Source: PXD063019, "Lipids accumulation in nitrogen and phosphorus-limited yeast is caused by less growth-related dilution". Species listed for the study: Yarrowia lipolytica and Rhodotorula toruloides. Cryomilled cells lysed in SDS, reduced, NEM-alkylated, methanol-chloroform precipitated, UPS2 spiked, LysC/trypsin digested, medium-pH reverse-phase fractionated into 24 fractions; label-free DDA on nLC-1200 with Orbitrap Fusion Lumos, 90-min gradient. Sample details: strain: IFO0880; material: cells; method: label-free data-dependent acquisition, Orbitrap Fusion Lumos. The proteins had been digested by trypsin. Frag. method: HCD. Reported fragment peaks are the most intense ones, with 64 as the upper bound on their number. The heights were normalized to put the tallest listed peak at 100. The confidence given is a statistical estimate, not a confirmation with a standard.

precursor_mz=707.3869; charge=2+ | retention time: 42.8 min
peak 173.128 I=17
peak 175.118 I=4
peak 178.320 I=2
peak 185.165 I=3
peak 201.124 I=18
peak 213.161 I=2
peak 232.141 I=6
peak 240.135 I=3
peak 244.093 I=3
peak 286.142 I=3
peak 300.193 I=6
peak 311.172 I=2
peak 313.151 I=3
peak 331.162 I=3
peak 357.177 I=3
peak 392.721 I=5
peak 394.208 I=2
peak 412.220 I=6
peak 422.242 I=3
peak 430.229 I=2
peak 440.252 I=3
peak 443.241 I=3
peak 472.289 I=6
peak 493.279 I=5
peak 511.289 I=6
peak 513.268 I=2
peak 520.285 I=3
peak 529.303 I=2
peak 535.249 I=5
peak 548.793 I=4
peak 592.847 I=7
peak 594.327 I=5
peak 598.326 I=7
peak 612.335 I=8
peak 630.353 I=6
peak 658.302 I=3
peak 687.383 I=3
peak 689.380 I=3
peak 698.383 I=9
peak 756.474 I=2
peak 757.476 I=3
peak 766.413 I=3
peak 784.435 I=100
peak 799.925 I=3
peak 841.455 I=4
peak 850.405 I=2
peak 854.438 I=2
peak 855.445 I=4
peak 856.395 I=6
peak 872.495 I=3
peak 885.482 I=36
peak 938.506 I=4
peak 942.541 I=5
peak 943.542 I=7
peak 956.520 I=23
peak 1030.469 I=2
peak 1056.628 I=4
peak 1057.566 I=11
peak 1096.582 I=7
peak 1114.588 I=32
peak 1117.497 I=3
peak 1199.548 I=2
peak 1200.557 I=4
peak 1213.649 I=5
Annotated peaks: y1 +R at 175.118, y4 +PTV at 472.289, y7 +GGT at 687.383, y8++ +P at 392.721, y9 +T at 885.482, y9++ at 443.241, y10 +A at 956.520, y11 +T at 1057.566, y12 +G at 1114.588, y13 +V at 1213.649, b2 +SL at 201.124, b3 +V at 300.193, b6 +GTA at 529.303, b7 +T at 630.353, b9 +PG at 784.435, b10 +G at 841.455, y10-H2O at 938.506, y11-H2O++ at 520.285, y12-H2O at 1096.582, y12-H2O++ at 548.793, y13-H2O++ at 598.326, b5-H2O at 440.252, b6-H2O at 511.289, b7-H2O at 612.335, b9-H2O at 766.413, a2 at 173.128, parent-H2O++ at 698.383, int LV-CO at 185.165, int LV at 213.161, int TPGG at 313.151, int GTAT at 331.162, int GTPT at 357.177
Candidate peptides:
#1 SLVGTATPGGTPTVR (firm, 99%)
Modifications: none | Molecular formula: C60H104N18O21 | Calculated monoisotopic mass: 1412.7623 Da | Matched intensity: 75% | Order taken from the database: S1-L2, P12-V14